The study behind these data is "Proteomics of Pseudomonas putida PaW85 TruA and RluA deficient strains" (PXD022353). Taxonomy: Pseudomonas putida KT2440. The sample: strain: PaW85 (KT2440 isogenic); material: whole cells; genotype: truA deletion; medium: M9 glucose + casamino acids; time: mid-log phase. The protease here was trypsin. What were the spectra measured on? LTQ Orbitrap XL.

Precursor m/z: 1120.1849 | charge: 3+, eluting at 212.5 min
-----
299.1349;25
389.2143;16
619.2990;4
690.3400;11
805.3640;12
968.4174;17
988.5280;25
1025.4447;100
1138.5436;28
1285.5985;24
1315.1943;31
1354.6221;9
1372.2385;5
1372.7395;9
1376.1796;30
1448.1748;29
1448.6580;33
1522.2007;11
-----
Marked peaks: 389.2143 [y4] | 619.2990 [y6 +TE] | 690.3400 [y7 +A] | 805.3640 [y8 +D] | 968.4174 [y9 +Y] | 1025.4447 [y10 +G] | 1138.5436 [y11 +L] | 1285.5985 [y12 +F] | 1448.1748 [y27 2+] | 299.1349 [b4-H2O]
Putative IDs:
1) SASAFGMDYNSLVKVDSATEFLGYDATEGQGK (90%)
Mods: none
Error: -0.5 ppm
Cleavages seen: 9 of 31
Protein match: Alanine--tRNA ligase (alaS, Q88EI8)
Location: 436-467
Species: Pseudomonas putida
Measured neutral mass: 3357.533 Da
Stretches of unproven order: S1-F5, G6-E20, T27-E28, G29-K32